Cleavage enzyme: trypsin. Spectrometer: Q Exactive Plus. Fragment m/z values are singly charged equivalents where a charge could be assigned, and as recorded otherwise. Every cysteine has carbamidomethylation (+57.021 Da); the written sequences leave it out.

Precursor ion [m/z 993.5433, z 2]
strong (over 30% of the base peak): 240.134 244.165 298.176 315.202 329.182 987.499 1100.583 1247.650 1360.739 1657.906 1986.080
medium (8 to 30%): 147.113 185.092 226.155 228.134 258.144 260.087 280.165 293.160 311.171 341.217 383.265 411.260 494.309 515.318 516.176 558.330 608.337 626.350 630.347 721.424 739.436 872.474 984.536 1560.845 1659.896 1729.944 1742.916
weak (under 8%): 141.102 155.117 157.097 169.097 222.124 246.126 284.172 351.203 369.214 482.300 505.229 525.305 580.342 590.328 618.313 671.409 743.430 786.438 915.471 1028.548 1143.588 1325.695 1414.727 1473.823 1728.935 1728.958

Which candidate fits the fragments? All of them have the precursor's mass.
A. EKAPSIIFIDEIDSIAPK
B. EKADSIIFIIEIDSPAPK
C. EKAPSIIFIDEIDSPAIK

Choice A (EKAPSIIFIDEIDSIAPK).

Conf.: confident, 99%
What each peak is:
y1: 147.113
y2: 244.165
y3: 315.202
y5: 515.318
y6: 630.347
y7: 743.430
y8: 872.474
y9: 987.499
y10: 1100.583
y11: 1247.650
y12: 1360.739
y13: 1473.823
y14: 1560.845
y15: 1657.906
y16: 1728.935
b2: 258.144
b3: 329.182
b6: 626.350
b7: 739.436
b16: 1742.916
y2-H2O: 226.155
y3-NH3: 298.176
y4-NH3: 411.260
b2-H2O: 240.134
b3-H2O: 311.171
b6-H2O: 608.337
b7-H2O: 721.424
precursor-H2O^2+: 984.536
precursor: 1986.080
int(AP-CO): 141.102
int(PS-CO): 157.097
int(AP): 169.097
int(PS): 185.092
int(APSI): 369.214
int(FIDE): 505.229
int(PSIIF): 558.330
int(PSIIFI): 671.409
y16 isotope: 1729.944